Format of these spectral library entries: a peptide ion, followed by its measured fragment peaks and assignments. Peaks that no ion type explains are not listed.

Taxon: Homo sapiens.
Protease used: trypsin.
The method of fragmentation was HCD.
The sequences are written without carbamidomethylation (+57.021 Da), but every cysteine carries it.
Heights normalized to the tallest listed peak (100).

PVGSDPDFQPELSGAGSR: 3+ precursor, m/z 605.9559
129.0666 (I=5) "internal-GA"
158.0934 (I=4) "y(1)-NH3"
169.1342 (I=13) "a(2)"
173.1293 (I=4) "internal-LS-CO"
175.1198 (I=19) "y(1)"
197.1291 (I=11) "b(2)"
199.1084 (I=16) "internal-PE-CO"
201.1238 (I=7) "internal-LS"
213.0876 (I=12) "internal-DP"
226.1198 (I=4) "internal-QP"
227.1032 (I=28) "internal-PE"
254.1513 (I=4) "b(3)"
258.1450 (I=5) "internal-LSG"
276.1334 (I=8) "internal-FQ"
319.1725 (I=6) "y(3)"
340.1902 (I=6) "internal-PEL"
360.1536 (I=5) "internal-PDF"
390.2113 (I=5) "y(4)"
428.2173 (I=4) "y(9)-H2O^2+"
437.2267 (I=22) "y(9)^2+"
438.2045 (I=4) "b(5)-H2O"
447.2334 (I=19) "y(5)"
456.2103 (I=43) "b(5)"
488.2123 (I=7) "internal-PDFQ"
492.2533 (I=4) "y(10)-H2O^2+"
534.2646 (I=40) "y(6)"
647.3495 (I=40) "y(7)"
650.2772 (I=4) "b(7)-H2O"
668.2908 (I=59) "b(7)"
776.3952 (I=14) "y(8)"
815.3589 (I=11) "b(8)"
855.4422 (I=4) "y(9)-H2O"
856.4258 (I=7) "y(9)-NH3"
873.4450 (I=100) "y(9)"
943.4189 (I=10) "b(9)"
Confidence in the match: 0.99